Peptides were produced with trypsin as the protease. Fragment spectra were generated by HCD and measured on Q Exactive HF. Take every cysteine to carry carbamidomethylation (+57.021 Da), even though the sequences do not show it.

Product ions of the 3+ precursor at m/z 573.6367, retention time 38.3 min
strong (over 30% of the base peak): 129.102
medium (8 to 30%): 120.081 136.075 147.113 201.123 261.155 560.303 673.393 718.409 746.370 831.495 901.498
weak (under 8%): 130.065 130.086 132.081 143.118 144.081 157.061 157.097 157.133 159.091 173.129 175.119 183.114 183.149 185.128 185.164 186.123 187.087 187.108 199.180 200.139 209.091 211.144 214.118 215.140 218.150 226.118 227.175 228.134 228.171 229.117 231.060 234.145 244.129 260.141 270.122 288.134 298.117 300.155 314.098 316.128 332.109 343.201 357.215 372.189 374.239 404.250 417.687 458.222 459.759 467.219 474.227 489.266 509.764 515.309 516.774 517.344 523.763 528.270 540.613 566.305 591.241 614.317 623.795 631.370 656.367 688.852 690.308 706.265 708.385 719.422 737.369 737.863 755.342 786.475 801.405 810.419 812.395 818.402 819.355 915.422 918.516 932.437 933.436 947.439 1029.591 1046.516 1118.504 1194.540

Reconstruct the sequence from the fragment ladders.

The neutral mass of the precursor (m/z 573.6367, 3+) is 1717.888 Da.

y series, reading in from the C-terminus, initial value water plus a proton (19.018):
y1 147.113: +128.095 = K
y2 261.155: +114.042 = N
y3 374.239: +113.084 = L/I
y4 489.266: +115.027 = D
y5 560.303: +71.037 = A
y6 673.393: +113.090 = L/I
y7 786.475: +113.082 = L/I
y8 901.498: +115.023 = D
y9 1029.591: +128.093 = K
MH+ minus the last y ion: 689.30 = a gap, left open

b ladder (N-terminus first), start = proton (1.007):
b2 228.171: +227.164 = maybe K + V; order not shown
b3 343.201: +115.030 = D
b4 458.222: +115.021 = D
b6 690.308: +232.086 = maybe M + T; order not shown
b7 818.402: +128.094 = K
b8 933.436: +115.034 = D
b9 1046.516: +113.080 = L/I

From these steps alone: [gap 227.164]DD[gap 232.086]KDLLADLNK. I and L are not distinguished.

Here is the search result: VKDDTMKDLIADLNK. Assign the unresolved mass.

- VK: calculated 227.163, observed 227.164
- TM: calculated 232.088, observed 232.086
Total: 1717.892 Da calculated, 1717.888 Da from the precursor.

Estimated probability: 99%
Matched peaks: 129.102 -> y1-18; 130.086 -> y1-17; 147.113 -> y1; 211.144 -> b2-17; 228.171 -> b2; 244.129 -> y2-17; 261.155 -> y2; 300.155 -> internal IAD; 314.098 -> internal DDT-18; 332.109 -> internal DDT; 343.201 -> b3; 357.215 -> y3-17; 374.239 -> y3; 458.222 -> b4; 467.219 -> b8^2+; 489.266 -> y4; 523.763 -> b9^2+; 540.613 -> y14^3+; 560.303 -> y5; 656.367 -> y6-17; 673.393 -> y6; 688.852 -> y12^2+; 690.308 -> b6; 737.369 -> y13-18^2+; 737.863 -> y13-17^2+; 746.370 -> y13^2+; 786.475 -> y7; 801.405 -> y14-18^2+; 810.419 -> y14^2+; 818.402 -> b7; 901.498 -> y8; 915.422 -> b8-18; 933.436 -> b8; 1029.591 -> y9; 1046.516 -> b9